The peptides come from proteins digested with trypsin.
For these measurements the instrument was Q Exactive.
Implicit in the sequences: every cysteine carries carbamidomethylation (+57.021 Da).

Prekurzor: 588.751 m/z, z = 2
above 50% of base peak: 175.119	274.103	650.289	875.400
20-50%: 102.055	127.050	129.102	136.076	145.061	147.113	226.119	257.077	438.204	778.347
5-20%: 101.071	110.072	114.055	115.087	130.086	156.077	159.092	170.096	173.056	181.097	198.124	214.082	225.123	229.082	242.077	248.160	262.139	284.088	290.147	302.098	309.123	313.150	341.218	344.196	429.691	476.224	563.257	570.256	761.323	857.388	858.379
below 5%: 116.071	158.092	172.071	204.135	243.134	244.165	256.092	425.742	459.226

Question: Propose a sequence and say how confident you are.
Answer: GDEPQSSWDR
Estimated confidence: confident, 99%

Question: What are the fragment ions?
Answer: imm. Q at 101.07, imm. E at 102.06, a_2 at 145.06, y_1-NH3 at 158.09, imm. W at 159.09, b_2 at 173.06, y_1 at 175.12, internal PQ-CO at 198.12, internal PQ at 226.12, a_3 at 274.10, b_3-H2O at 284.09, y_2 at 290.15, b_3 at 302.10, internal PQS at 313.15, y_7-NH3^2 at 429.69, y_7^2 at 438.20, y_3 at 476.22, y_4 at 563.26, y_5 at 650.29, y_6-NH3 at 761.32, y_6 at 778.35, y_7-H2O at 857.39, y_7-NH3 at 858.38, y_7 at 875.40

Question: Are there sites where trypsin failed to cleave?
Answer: No.

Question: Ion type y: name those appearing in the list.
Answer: y1, y2, y3, y4, y5, y6 and y7.